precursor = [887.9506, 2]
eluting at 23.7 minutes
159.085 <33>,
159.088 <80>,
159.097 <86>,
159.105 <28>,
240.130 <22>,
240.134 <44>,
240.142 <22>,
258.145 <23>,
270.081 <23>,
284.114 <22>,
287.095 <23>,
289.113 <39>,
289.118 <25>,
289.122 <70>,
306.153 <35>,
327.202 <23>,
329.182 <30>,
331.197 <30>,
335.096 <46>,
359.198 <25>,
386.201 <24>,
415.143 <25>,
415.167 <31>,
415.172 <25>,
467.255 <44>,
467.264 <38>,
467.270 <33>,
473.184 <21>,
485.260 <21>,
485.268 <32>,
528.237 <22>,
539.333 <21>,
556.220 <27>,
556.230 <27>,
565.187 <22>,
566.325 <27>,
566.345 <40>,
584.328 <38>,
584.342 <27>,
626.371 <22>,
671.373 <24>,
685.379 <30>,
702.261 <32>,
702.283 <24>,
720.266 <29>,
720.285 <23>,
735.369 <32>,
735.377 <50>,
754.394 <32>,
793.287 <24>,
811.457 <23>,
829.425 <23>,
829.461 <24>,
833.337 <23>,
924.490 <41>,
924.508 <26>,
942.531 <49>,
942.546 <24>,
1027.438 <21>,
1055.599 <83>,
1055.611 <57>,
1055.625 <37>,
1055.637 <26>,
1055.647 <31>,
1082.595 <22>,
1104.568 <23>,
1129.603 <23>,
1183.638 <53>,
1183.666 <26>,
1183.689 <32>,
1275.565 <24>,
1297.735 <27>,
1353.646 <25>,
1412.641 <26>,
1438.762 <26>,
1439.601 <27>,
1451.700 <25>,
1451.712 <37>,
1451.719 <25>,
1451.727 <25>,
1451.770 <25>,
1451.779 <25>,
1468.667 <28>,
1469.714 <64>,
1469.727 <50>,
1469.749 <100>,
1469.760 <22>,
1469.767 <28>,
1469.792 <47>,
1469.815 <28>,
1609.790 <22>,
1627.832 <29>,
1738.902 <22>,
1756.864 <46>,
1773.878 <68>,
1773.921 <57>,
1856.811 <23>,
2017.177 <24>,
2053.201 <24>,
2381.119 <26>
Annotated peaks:
| m/z | ion |
|---|---|
| 720.285 | y6 |
| 258.145 | b2 +EK |
| 329.182 | b3 +A |
| 386.201 | b4 +G |
| 485.268 | b5 +V |
| 584.342 | b6 +V |
| 671.373 | b7 +S |
| 829.425 | b9 +TG |
| 942.531 | b10 +L |
| 1055.611 | b11 +I |
| 1183.666 | b12 +Q |
| 1297.735 | b13 +N |
| 1469.760 | b15 +GD |
| 735.377 | b15^2 |
| 702.283 | y6-H2O |
| 1627.832 | y16-H2O |
| 240.134 | b2-H2O |
| 467.264 | b5-H2O |
| 566.325 | b6-H2O |
| 924.508 | b10-H2O |
| 1451.770 | b15-H2O |
Call: EKAGVVSTGLIQNGDWT (prob. 99%)
Monoisotopic mass: 1773.8897 Da
Precursor error: -1.7 ppm
Backbone bonds with an ion: 12 of 16
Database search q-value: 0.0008
Neutral mass: 1773.887 Da
Order taken from the database: E1-K2, T8-G9, G14-D15, W16-T17

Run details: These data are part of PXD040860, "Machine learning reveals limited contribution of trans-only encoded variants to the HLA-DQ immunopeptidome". Sampled organism(s): Homo sapiens. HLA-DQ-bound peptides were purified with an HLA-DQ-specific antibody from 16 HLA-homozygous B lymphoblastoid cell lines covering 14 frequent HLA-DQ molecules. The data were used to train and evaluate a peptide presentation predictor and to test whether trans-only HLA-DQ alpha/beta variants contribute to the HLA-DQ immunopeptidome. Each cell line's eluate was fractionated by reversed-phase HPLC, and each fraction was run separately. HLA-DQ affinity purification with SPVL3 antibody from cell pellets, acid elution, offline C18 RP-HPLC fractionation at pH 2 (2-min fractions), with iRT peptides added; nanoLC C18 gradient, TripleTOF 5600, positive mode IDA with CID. Sample conditions: run type: fraction series; strain: IHW09052; material: HLA-homozygous B lymphoblastoid cells; medium: RPMI with 15% fetal bovine serum and sodium pyruvate; extract: HLA-DQ-bound peptides (SPVL3 antibody affinity eluate); fraction: RP-HPLC fraction 22. Undigested sample; no protease applied. Recorded on TripleTOF 5600.